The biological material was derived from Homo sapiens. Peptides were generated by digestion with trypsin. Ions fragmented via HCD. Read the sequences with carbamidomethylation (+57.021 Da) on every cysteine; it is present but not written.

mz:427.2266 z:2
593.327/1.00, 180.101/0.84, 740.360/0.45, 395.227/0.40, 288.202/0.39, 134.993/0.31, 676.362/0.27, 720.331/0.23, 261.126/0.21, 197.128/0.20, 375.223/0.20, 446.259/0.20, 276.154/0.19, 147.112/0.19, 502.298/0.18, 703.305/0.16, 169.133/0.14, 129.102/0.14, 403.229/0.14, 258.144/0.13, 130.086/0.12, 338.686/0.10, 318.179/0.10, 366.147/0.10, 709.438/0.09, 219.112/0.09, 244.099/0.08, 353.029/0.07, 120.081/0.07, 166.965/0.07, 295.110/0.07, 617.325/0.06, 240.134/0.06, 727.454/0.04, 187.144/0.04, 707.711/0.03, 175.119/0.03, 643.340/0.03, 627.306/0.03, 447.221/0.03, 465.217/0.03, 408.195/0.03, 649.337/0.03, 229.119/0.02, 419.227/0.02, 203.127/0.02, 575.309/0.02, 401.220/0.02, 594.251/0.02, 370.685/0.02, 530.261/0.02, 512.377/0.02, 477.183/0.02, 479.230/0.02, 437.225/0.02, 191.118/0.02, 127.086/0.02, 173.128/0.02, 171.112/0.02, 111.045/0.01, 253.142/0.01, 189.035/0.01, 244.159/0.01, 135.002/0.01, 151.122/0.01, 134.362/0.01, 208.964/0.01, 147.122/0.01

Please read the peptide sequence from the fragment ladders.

The 2+ precursor ion, m/z 427.2266, has neutral mass 852.439 Da.

In the y series, reading runs from the C-terminus and begins at water plus a proton (19.018):
y1 147.112: +128.094 = K
y2 276.154: +129.042 = E
y3 375.223: +99.069 = V
y4 446.259: +71.036 = A
y5 593.327: +147.068 = F
y6 740.360: +147.033 = M(+15.99)
Delta (MH+ - last y): 113.09 = L/I

From the N-terminus, the b series, with one proton (1.007) as its origin:
b2 261.126: +260.119 = a gap, perhaps L/I + M(+15.99), or P + Y
b3 408.195: +147.069 = F
b4 479.230: +71.035 = A
How far from the last b ion to MH+ minus water? 356.21 = residues not identified by this step

So the match is LM[Oxidation]FAVEK, and its mass works out to 852.442 Da. The mass differences alone cannot distinguish L from I.

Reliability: secure, 99%
Peak identities:
- F immonium, 120.081
- y1-H2O, 129.102
- y1-NH3, 130.086
- y1, 147.112
- b2-CH4SO, 197.128
- y2-H2O, 258.144
- b2, 261.126
- y2, 276.154
- FAV internal, 318.179
- y6-CH4SO²⁺, 338.686
- M[Oxidation]FA internal, 366.147
- y6²⁺, 370.685
- y3, 375.223
- prec-CH4SO²⁺, 395.227
- b3, 408.195
- y4, 446.259
- FAVE internal, 447.221
- M[Oxidation]FAV internal, 465.217
- b4, 479.230
- y5, 593.327
- b6-CH4SO, 643.340
- y6-CH4SO, 676.362
- y6, 740.360